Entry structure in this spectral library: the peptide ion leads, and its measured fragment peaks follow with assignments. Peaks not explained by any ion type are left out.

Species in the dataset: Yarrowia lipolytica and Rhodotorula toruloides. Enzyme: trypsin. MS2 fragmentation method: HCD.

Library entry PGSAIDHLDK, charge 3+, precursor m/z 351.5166
1) 110.070 924 Imm-H
2) 129.101 485 y1-H2O
3) 130.085 585 y1-NH3
4) 147.112 617 y1
5) 262.139 479 y2
6) 313.150 507 b4
7) 375.223 564 y3
8) 512.282 589 y4
9) 627.309 1000 y5
10) 740.393 664 y6
11) 811.430 439 y7
Confidence in the match: 0.99

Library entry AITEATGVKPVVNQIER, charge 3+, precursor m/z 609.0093
1) 157.133 324 a2
2) 175.118 149 y1
3) 185.128 132 b2
4) 619.863 86 y11 2+
5) 670.389 245 y12 2+
6) 705.909 318 y13 2+
7) 761.431 89 b15 2+
8) 770.427 156 y14 2+
9) 811.948 111 y15-H2O 2+
10) 820.953 1000 y15 2+
11) 954.539 392 y8
12) 1082.633 78 y9
Confidence in the match: 0.99

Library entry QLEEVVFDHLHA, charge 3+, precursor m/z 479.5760
1) 110.071 132 Imm-H
2) 120.080 237 Imm-F
3) 214.155 151 a2
4) 224.139 75 b2-H2O
5) 225.123 131 b2-NH3
6) 227.113 214 y2
7) 241.081 120 internal EE-H2O
8) 259.092 177 internal EE
9) 340.150 108 internal EEV-H2O
10) 340.197 69 y3
11) 354.166 88 b3-NH3
12) 358.160 77 internal EEV
13) 366.178 76 internal DHL
14) 370.180 476 y6 2+
15) 400.161 81 internal FDH
16) 419.713 458 y7 2+
17) 469.248 240 y8 2+
18) 473.573 1000 p-H2O 3+
19) 477.257 166 y4
20) 482.224 329 b4-H2O
21) 483.210 101 b4-NH3
22) 513.245 129 internal FDHL
23) 524.764 250 y9-H2O 2+
24) 533.769 105 y9 2+
25) 581.292 530 b5-H2O
26) 589.285 291 y10-H2O 2+
27) 592.283 340 y5
28) 598.291 165 y10 2+
29) 680.359 173 b6-H2O
30) 739.350 906 y6
31) 838.417 378 y7
32) 937.488 81 y8
Confidence in the match: 0.99

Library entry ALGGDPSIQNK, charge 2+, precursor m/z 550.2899
1) 129.101 21 y1-H2O
2) 147.111 21 y1
3) 157.132 704 a2
4) 171.112 14 internal LG
5) 185.127 280 b2
6) 230.076 41 internal GGD
7) 242.149 60 b3
8) 261.154 58 y2
9) 343.160 58 internal LGGD
10) 343.694 94 y6 2+
11) 371.202 32 y3-H2O
12) 372.187 41 y3-NH3
13) 386.202 17 a5
14) 389.213 67 y3
15) 401.207 15 y7 2+
16) 414.197 97 b5
17) 426.234 23 internal PSIQ
18) 458.228 21 y9 2+
19) 502.298 29 y4
20) 514.771 76 y10 2+
21) 541.278 42 p-H2O 2+
22) 589.331 32 y5
23) 668.368 17 y6-H2O
24) 669.356 22 y6-NH3
25) 686.382 667 y6
26) 711.363 17 b8
27) 801.409 69 y7
28) 839.424 15 b9
29) 858.430 103 y8
30) 898.430 23 y9-NH3
31) 915.451 1000 y9
32) 1028.538 13 y10
Confidence in the match: 0.99

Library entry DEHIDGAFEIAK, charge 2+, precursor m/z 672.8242
1) 110.070 314 Imm-H
2) 120.080 82 Imm-F
3) 129.101 176 y1-H2O
4) 130.085 104 y1-NH3
5) 147.112 260 y1
6) 200.138 58 y2-H2O
7) 218.149 377 y2
8) 223.154 83 internal HI-CO
9) 244.092 60 internal DGA
10) 249.097 72 internal EH-H2O
11) 251.149 82 internal HI
12) 267.108 75 internal EH
13) 331.232 175 y3
14) 364.124 178 b3-H2O
15) 382.134 1000 b3
16) 460.273 75 y4
17) 495.219 307 b4
18) 550.789 970 y10 2+
19) 606.304 86 y11-H2O 2+
20) 607.340 67 y5
21) 610.245 192 b5
22) 615.310 239 y11 2+
23) 663.817 183 p-H2O 2+
24) 667.268 67 b6
25) 735.401 278 y7
26) 738.303 229 b7
27) 850.428 900 y8
28) 885.372 171 b8
29) 963.511 673 y9
30) 1014.412 505 b9
31) 1100.566 58 y10
32) 1127.496 178 b10
33) 1198.534 123 b11
Confidence in the match: 0.99

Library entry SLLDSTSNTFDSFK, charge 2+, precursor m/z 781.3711
1) 147.113 62 y1
2) 173.127 897 a2
3) 201.122 773 b2
4) 229.118 107 internal LD
5) 314.206 196 b3
6) 316.151 114 internal LDS
7) 381.213 127 y3
8) 429.232 157 b4
9) 496.241 123 y4
10) 643.309 144 y5
11) 672.312 87 y12-H2O 2+
12) 681.317 108 y12 2+
13) 744.359 94 y6
14) 858.389 217 y7
15) 945.428 430 y8
16) 1046.477 492 y9
17) 1133.511 573 y10
18) 1230.525 195 y11-H2O
19) 1248.536 1000 y11
20) 1361.622 448 y12
Confidence in the match: 0.99